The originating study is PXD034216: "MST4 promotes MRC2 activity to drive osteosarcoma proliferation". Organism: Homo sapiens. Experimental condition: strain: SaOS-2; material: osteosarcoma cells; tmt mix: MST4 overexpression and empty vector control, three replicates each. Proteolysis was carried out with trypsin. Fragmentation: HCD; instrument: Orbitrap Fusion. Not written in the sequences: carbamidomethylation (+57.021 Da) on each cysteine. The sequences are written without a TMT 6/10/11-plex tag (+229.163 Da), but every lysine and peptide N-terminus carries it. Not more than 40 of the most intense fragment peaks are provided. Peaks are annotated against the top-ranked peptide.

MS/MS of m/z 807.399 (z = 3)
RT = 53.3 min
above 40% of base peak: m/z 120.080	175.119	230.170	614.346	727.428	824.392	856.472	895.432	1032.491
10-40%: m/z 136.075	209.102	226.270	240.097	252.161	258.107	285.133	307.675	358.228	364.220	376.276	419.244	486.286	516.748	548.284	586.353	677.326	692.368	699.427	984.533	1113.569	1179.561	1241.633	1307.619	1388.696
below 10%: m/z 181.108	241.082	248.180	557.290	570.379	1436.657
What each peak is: {"120.080": "imm F", "175.119": "y1", "181.108": "int. HA-CO", "209.102": "int. HA", "230.170": "tag ion", "240.097": "int. EQ-H2O", "258.107": "int. EQ", "285.133": "int. FH", "358.228": "b1", "419.244": "y3", "486.286": "b2", "516.748": "y8++", "548.284": "y4", "586.353": "a3", "614.346": "b3", "677.326": "y5", "727.428": "b4", "824.392": "y6", "856.472": "b5", "895.432": "y7", "984.533": "b6", "1032.491": "y8", "1113.569": "b7", "1179.561": "y9", "1241.633": "b8", "1307.619": "y10", "1388.696": "b9", "1436.657": "y11"}
Peptide call: QQQLEQEQFHAFEEMIR, 0.99
Mods: only the fixed ones; Elemental formula: C103[13C]4H163N28[15N]O33S; Matched intensity: 84%; Bonds covered: 15 of 16; Protein's organism: Homo sapiens; Neutral mass: 2419.175 Da; Order taken from the database: M15-I16